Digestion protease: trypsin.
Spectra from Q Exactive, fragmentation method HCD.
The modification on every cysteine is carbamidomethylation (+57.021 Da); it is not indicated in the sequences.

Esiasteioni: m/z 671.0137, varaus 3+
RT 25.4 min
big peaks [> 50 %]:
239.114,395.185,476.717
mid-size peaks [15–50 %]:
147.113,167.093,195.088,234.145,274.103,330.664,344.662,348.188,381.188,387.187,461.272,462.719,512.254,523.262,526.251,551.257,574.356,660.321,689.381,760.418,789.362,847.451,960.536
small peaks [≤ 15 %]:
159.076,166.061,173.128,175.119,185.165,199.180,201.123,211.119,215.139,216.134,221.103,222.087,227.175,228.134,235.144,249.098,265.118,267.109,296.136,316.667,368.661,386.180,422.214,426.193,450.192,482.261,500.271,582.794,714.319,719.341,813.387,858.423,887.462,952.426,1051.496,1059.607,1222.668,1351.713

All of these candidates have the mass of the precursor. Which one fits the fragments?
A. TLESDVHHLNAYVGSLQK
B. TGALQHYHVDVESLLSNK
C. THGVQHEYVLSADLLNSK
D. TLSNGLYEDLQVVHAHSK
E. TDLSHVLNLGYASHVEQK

C, sequence THGVQHEYVLSADLLNSK.

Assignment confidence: firm
Fragment annotation:
y1 147.113
internal-SA 159.076
internal-HG-CO 167.093
internal-LS-CO 173.128
internal-HG 195.088
internal-LL-CO 199.180
internal-LS 201.123
a2 211.119
y2-H2O 216.134
b2-H2O 221.103
internal-LL 227.175
internal-VQ 228.134
y2 234.145
b2 239.114
internal-HE-H2O 249.098
internal-HE 267.109
internal-SAD 274.103
b3 296.136
b6(2+) 330.664
y3 348.188
b7-H2O(2+) 386.180
internal-LSAD 387.187
b7(2+) 395.185
internal-HGVQ 422.214
y4 461.272
b8(2+) 476.717
b5 523.262
b9(2+) 526.251
y5 574.356
b10(2+) 582.794
b6 660.321
y6 689.381
b13(2+) 719.341
y7 760.418
b7 789.362
y8 847.451
b8 952.426
y9 960.536
b9 1051.496
y10 1059.607
y11 1222.668
y12 1351.713